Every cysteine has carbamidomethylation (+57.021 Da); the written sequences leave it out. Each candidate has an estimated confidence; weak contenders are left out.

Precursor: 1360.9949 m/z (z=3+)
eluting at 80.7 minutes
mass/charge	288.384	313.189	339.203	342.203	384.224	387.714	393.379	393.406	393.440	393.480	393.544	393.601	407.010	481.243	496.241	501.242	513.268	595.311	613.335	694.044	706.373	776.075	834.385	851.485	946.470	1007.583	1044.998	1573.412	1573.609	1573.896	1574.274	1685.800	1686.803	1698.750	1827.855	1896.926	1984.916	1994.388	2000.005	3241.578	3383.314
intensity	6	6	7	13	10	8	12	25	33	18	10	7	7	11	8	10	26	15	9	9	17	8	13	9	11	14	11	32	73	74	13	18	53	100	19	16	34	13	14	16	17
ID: GNVLEVLETGDILQECQVVSAKPSQYNFQWFGPDGR [uncertain]
Measured neutral mass: 4079.963 Da
Peak annotations:
313.189: int KPS
342.203: int VLE
384.224: b4
496.241: b5-NH3
501.242: y5
513.268: b5
595.311: b6-NH3
834.385: y7
1698.750: y14
1896.926: y33-H2O^2+
1984.916: y17

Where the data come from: Organism of origin: Schistosoma mansoni. Conditions of this sample: material: esophageal fragment; time: adult, 45 days after mouse infection. Protease: trypsin.